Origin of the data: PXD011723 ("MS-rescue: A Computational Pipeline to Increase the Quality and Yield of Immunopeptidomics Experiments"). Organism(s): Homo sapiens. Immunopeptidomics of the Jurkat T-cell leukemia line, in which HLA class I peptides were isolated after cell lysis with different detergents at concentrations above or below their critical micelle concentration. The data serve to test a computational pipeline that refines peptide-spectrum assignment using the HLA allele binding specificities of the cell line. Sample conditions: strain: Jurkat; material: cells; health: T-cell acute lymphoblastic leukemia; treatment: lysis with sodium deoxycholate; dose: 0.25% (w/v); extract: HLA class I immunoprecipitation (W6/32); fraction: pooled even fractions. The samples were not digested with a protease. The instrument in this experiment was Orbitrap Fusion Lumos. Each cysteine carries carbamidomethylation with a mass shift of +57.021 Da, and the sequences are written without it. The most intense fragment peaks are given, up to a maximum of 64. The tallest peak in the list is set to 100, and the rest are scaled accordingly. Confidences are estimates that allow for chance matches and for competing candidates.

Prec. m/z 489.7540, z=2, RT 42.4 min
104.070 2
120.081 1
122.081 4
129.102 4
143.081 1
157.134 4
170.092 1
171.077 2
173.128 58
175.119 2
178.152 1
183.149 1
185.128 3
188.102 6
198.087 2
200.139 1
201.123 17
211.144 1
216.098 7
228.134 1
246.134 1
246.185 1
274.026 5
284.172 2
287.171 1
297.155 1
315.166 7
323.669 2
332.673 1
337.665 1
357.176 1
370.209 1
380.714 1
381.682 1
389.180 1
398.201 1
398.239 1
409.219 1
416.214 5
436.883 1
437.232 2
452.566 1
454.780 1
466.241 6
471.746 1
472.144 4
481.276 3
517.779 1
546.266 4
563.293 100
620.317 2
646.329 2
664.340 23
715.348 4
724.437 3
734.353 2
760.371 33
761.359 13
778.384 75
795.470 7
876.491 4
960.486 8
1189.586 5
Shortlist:
  SLNTPGSFR (confidence 99%)
PTMs: none; Calculated mass: 977.4930 Da; Share of listed intensity explained: 81%; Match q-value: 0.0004; Source protein: Nuclear distribution protein nudE homolog 1 (NDE1, Q9NXR1); Protein's organism: Homo sapiens; Neutral mass: 977.493 Da
Fragment ions:
| m/z | ion |
|---|---|
| 175.119 | y1+ +R |
| 409.219 | y3+ +SF |
| 466.241 | y4+ +G |
| 563.293 | y5+ +P |
| 664.340 | y6+ +T |
| 332.673 | y6++ |
| 778.384 | y7+ +N |
| 201.123 | b2+ +SL |
| 315.166 | b3+ +N |
| 416.214 | b4+ +T |
| 546.266 | y5-NH3+ |
| 646.329 | y6-H2O+ |
| 323.669 | y6-H2O++ |
| 760.371 | y7-H2O+ |
| 761.359 | y7-NH3+ |
| 437.232 | y8-H2O++ |
| 297.155 | b3-H2O+ |
| 398.201 | b4-H2O+ |
| 173.128 | a2+ |
| 287.171 | a3+ |
| 188.102 | NT-CO internal |
| 198.087 | NT-H2O internal |
| 200.139 | LN-CO internal |
| 216.098 | NT internal |
| 228.134 | LN internal |
| 389.180 | PGSF internal |
| 120.081 | imm F |